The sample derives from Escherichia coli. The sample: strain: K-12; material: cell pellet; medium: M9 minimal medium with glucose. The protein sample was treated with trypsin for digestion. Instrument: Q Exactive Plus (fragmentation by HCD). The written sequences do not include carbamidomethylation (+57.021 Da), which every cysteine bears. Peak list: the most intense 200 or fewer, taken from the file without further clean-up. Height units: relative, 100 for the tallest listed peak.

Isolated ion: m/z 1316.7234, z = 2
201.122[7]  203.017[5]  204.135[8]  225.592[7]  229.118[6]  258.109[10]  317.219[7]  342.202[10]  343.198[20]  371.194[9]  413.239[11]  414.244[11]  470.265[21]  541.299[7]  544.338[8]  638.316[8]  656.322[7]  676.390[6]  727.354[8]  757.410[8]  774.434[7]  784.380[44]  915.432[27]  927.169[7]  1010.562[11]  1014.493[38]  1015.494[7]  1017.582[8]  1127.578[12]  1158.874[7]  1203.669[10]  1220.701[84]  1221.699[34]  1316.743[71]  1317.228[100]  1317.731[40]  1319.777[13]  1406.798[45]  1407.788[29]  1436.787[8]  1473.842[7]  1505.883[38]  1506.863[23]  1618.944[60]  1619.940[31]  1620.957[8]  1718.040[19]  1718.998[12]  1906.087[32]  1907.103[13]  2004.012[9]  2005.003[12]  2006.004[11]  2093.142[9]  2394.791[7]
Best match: AADIVADAGMVIVSVPIHVTEQVIGK [almost certain, 99%]
Molecular formula: C117H198N30O36S
Theoretical neutral mass: 2631.4306 Da
Mass error: +0.6 ppm
Bonds covered: 18 of 25
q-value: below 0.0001
Protein match: T-protein (tyrA, P07023)
Residues: 136-161
Species: Escherichia coli
Neutral mass: 2631.432 Da
Explained peaks: 1220.701 y11; 1618.944 y15; 1406.798 y13; 784.380 b9; 1505.883 y14; 1014.493 b11; 1221.699 y11 isotope; 1906.087 y18; 1619.940 y15 isotope; 915.432 b10; 470.265 b5; 343.198 a4; 1718.040 y16; 1319.777 y12; 1907.103 y18 isotope; 1127.578 b12; 1010.562 y9; 1203.669 y11-NH3; 258.109 b3; 371.194 b4; 544.338 y5; 1620.957 y15 2nd isotope; 204.135 y2; 727.354 b8; 638.316 b7-H2O; 757.410 y7-NH3; 774.434 y7; 317.219 y3; 1015.494 b11 isotope; 656.322 b7; 541.299 b6; 201.122 VT internal; 229.118 DI internal